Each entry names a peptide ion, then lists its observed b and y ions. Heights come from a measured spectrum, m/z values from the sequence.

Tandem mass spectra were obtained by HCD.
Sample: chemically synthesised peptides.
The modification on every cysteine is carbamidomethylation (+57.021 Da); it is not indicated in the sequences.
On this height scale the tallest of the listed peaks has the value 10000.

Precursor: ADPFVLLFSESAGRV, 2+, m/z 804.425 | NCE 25
m/z:274.187; h:500; label:y(2)
m/z:284.124; h:1100; label:b(3)
m/z:331.209; h:1400; label:y(3)
m/z:402.246; h:2400; label:y(4)
m/z:431.193; h:2400; label:b(4)
m/z:489.278; h:2600; label:y(5)
m/z:530.261; h:6401; label:b(5)
m/z:618.321; h:2300; label:y(6)
m/z:643.345; h:5400; label:b(6)
m/z:705.353; h:5898; label:y(7)
m/z:711.393; h:9302; label:y(13)++
m/z:756.429; h:4600; label:b(7)
m/z:852.421; h:10000; label:y(8)
m/z:903.497; h:2300; label:b(8)
m/z:965.505; h:7700; label:y(9)
m/z:990.529; h:700; label:b(9)
m/z:1078.589; h:9600; label:y(10)
m/z:1177.658; h:2700; label:y(11)
m/z:1324.726; h:900; label:y(12)

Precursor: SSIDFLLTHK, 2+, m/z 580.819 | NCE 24
m/z:147.113; h:1300; label:y(1)
m/z:175.071; h:3201; label:b(2)
m/z:284.172; h:1600; label:y(2)
m/z:288.155; h:800; label:b(3)
m/z:379.732; h:500; label:y(6)++
m/z:385.219; h:3401; label:y(3)
m/z:403.182; h:3000; label:b(4)
m/z:437.245; h:1100; label:y(7)++
m/z:493.787; h:10000; label:y(8)++
m/z:498.303; h:3799; label:y(4)
m/z:537.303; h:3401; label:y(9)++
m/z:550.251; h:1000; label:b(5)
m/z:611.388; h:3899; label:y(5)
m/z:663.335; h:900; label:b(6)
m/z:758.456; h:4500; label:y(6)
m/z:776.419; h:500; label:b(7)
m/z:873.483; h:9600; label:y(7)
m/z:877.467; h:200; label:b(8)
m/z:986.567; h:2600; label:y(8)
m/z:1014.525; h:600; label:b(9)
m/z:1073.599; h:100; label:y(9)

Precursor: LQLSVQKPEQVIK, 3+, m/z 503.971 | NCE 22
m/z:242.150; h:2800; label:b(2)
m/z:355.234; h:400; label:b(3)
m/z:485.290; h:200; label:y(8)++
m/z:534.824; h:300; label:y(9)++
m/z:578.340; h:2300; label:y(10)++
m/z:634.882; h:10000; label:y(11)++
m/z:698.912; h:1300; label:y(12)++
m/z:713.419; h:400; label:y(6)

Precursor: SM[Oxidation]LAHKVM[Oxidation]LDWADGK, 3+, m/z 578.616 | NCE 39
m/z:147.113; h:2700; label:y(1)
m/z:204.134; h:10000; label:y(2)
m/z:235.075; h:6201; label:b(2)
m/z:319.161; h:3999; label:y(3)
m/z:348.159; h:1700; label:b(3)
m/z:390.198; h:2700; label:y(4)
m/z:392.213; h:100; label:b(7)++
m/z:419.196; h:300; label:b(4)
m/z:522.272; h:100; label:b(9)++
m/z:556.255; h:400; label:b(5)
m/z:576.278; h:3301; label:y(5)
m/z:579.786; h:400; label:b(10)++
m/z:589.797; h:600; label:y(10)++
m/z:658.327; h:1300; label:y(11)++
m/z:684.350; h:400; label:b(6)
m/z:691.305; h:1899; label:y(6)
m/z:693.845; h:600; label:y(12)++
m/z:750.387; h:400; label:y(13)++
m/z:804.389; h:1200; label:y(7)
m/z:951.424; h:600; label:y(8)
m/z:1050.492; h:800; label:y(9)
m/z:1178.587; h:400; label:y(10)

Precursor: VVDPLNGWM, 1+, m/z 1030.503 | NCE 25
m/z:314.171; h:300; label:b(3)
m/z:336.138; h:200; label:y(2)
m/z:411.224; h:800; label:b(4)
m/z:507.202; h:700; label:y(4)
m/z:524.308; h:1801; label:b(5)
m/z:638.351; h:2800; label:b(6)
m/z:695.372; h:3401; label:b(7)
m/z:717.339; h:10000; label:y(6)
m/z:832.366; h:3000; label:y(7)
m/z:881.452; h:7598; label:b(8)

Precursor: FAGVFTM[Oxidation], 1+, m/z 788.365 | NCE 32
m/z:166.053; h:7998; label:y(1)
m/z:219.113; h:2600; label:b(2)
m/z:267.101; h:10000; label:y(2)
m/z:276.134; h:7598; label:b(3)
m/z:375.203; h:3301; label:b(4)
m/z:414.169; h:5000; label:y(3)
m/z:522.271; h:400; label:b(5)

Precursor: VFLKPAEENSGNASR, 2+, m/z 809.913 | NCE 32
m/z:175.119; h:200; label:y(1)
m/z:247.144; h:4199; label:b(2)
m/z:360.228; h:700; label:b(3)
m/z:566.255; h:900; label:y(11)++
m/z:585.376; h:100; label:b(5)
m/z:591.284; h:100; label:y(6)
m/z:630.302; h:1400; label:y(12)++
m/z:686.844; h:300; label:y(13)++
m/z:705.327; h:300; label:y(7)
m/z:760.379; h:200; label:y(14)++
m/z:834.370; h:500; label:y(8)
m/z:963.413; h:300; label:y(9)
m/z:1034.450; h:500; label:y(10)
m/z:1131.503; h:10000; label:y(11)
m/z:1259.597; h:600; label:y(12)
m/z:1372.682; h:300; label:y(13)

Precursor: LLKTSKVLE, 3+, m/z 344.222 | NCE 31
m/z:148.060; h:10000; label:y(1)
m/z:227.175; h:1000; label:b(2)
m/z:261.145; h:3501; label:y(2)
m/z:360.213; h:400; label:y(3)
m/z:385.760; h:1000; label:b(7)++
m/z:402.745; h:3701; label:y(7)++
m/z:456.318; h:700; label:b(4)
m/z:459.287; h:4099; label:y(8)++
m/z:488.308; h:1801; label:y(4)
m/z:543.350; h:400; label:b(5)
m/z:575.340; h:2700; label:y(5)
m/z:671.445; h:600; label:b(6)
m/z:676.388; h:7402; label:y(6)
m/z:770.513; h:1300; label:b(7)
m/z:804.483; h:1300; label:y(7)